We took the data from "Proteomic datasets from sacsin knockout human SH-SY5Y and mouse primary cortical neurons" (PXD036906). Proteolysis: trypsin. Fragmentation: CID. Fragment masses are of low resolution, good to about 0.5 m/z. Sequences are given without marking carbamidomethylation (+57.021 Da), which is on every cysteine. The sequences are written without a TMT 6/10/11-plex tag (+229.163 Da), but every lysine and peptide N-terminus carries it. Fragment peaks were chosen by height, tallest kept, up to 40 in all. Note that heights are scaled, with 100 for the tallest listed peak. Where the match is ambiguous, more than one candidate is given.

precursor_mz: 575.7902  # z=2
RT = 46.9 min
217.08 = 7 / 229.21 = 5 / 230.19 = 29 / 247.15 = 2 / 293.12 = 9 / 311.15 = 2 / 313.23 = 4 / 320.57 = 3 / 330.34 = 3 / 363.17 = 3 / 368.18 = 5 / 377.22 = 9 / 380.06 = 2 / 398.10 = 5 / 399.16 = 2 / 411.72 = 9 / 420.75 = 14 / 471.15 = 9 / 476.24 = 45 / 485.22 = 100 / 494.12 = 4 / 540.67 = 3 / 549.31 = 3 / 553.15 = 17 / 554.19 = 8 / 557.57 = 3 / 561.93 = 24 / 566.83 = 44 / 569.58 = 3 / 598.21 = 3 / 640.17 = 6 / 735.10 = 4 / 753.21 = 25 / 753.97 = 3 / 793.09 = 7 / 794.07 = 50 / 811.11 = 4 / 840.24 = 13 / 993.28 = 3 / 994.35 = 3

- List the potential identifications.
  WHSLSEY
Reliability: 0.99

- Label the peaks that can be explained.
  293.12: y2-H2O
311.15: y2
377.22: b4^2+
380.06: y3-H2O
398.10: y3
411.72: b5-H2O^2+
420.75: b5^2+
476.24: b6-H2O^2+
485.22: b6^2+
553.15: b2
554.19: b2 13C
566.83: p-H2O^2+
598.21: y5
640.17: b3
753.21: b4
840.24: b5

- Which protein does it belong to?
  Synaptotagmin-11 (Syt11, Q9R0N3), residues 424 to 430.

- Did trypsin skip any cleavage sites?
  No site was missed.

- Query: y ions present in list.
  y2, y3 and y5.